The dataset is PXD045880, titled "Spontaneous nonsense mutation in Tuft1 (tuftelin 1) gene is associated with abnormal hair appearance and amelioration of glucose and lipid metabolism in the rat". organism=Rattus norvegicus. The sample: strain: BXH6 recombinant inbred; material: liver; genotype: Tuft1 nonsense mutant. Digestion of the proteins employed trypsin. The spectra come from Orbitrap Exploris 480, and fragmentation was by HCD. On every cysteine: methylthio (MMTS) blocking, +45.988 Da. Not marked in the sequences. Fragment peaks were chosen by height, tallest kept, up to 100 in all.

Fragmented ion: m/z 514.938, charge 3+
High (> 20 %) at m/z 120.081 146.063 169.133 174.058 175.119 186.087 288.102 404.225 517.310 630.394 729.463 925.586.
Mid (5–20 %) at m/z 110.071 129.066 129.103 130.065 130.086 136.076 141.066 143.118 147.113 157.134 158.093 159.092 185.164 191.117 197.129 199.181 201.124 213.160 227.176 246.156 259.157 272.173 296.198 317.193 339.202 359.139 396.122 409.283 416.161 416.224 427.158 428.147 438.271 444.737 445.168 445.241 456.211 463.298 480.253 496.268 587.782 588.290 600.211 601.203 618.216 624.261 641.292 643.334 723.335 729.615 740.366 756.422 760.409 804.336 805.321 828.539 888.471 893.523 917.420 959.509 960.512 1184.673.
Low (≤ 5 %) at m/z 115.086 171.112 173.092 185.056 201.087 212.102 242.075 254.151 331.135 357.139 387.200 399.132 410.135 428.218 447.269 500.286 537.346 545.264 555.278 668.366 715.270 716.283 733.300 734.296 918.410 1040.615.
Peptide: (+42.01)-MNAGSDPVVIISAAR
Confidence: very high
Formula: C65H111N19O22S; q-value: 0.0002; Observed mass: 1541.792 Da; Order taken from the database: none
Peak identities:
129.066: internal AG
146.063: a(1)
158.093: y(1)-17
169.133: internal PV-28
174.058: b(1)
175.119: y(1)
185.164: internal VI-28
186.087: internal NA
197.129: internal PV
199.181: internal II-28
201.124: internal IS
213.160: internal VI
227.176: internal II
246.156: y(2)
259.157: y(5)^2
288.102: b(2)
296.198: internal PVV
317.193: y(3)
357.139: internal GSDP
359.139: b(3)
387.200: y(4)-17
399.132: b(4)-17
404.225: y(4)
409.283: internal PVVI
416.161: b(4)
463.298: y(9)^2
500.286: y(5)-17
517.310: y(5)
600.211: b(6)-18
618.216: b(6)
630.394: y(6)
715.270: b(7)
729.463: y(7)
925.586: y(9)
1040.615: y(10)
1184.673: y(12)